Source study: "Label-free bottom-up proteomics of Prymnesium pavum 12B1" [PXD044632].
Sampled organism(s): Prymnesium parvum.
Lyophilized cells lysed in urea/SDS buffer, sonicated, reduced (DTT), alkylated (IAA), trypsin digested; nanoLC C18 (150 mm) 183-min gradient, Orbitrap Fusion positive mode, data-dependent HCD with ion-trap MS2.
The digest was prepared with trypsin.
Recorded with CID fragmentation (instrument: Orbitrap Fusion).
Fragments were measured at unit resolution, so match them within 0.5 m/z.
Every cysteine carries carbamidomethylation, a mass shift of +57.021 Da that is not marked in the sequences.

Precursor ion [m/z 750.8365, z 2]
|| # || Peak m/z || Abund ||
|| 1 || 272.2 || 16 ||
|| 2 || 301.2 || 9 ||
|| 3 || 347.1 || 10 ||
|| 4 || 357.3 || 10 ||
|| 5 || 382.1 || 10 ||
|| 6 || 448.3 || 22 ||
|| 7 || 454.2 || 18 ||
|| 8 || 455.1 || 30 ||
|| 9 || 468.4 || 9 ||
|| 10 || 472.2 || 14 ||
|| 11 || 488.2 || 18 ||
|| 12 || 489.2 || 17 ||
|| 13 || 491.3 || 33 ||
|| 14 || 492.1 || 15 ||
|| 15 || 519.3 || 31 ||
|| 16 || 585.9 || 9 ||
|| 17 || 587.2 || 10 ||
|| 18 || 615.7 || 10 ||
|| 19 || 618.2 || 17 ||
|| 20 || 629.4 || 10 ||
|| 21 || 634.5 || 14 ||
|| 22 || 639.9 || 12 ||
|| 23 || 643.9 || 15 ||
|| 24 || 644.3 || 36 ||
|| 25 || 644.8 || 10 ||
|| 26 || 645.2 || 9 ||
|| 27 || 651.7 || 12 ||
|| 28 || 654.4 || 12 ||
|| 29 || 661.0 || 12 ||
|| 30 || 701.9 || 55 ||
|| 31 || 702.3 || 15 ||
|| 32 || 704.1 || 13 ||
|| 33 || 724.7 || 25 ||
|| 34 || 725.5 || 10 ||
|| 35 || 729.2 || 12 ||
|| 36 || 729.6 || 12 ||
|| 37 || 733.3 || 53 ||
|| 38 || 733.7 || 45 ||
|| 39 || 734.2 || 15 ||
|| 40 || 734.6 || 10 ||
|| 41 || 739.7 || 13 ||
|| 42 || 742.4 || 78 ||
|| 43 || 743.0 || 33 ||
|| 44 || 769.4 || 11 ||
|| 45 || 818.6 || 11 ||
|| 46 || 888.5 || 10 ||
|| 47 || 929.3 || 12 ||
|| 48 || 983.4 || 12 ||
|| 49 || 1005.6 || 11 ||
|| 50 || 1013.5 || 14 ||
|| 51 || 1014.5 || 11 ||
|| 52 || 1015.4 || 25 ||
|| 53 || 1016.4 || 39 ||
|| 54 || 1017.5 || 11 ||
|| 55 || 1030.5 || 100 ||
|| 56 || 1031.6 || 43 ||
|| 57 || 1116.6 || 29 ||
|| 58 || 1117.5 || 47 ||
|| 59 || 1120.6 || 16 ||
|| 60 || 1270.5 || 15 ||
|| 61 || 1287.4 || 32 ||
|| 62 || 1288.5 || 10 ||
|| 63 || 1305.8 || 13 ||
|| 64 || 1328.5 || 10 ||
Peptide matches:
- TIGLTSCNYGSDGR (confidence 0.99)
Formula: C60H97N19O24S; Calculated monoisotopic mass: 1499.6675 Da; Precursor neutral mass: 1499.658 Da
Peaks accounted for:
y3 347.1
y5 491.3
y6 654.4
y9 1015.4
y10 1116.6
y12^2+ 643.9
b3 272.2
b7 733.3
b5-H2O 468.4
a4 357.3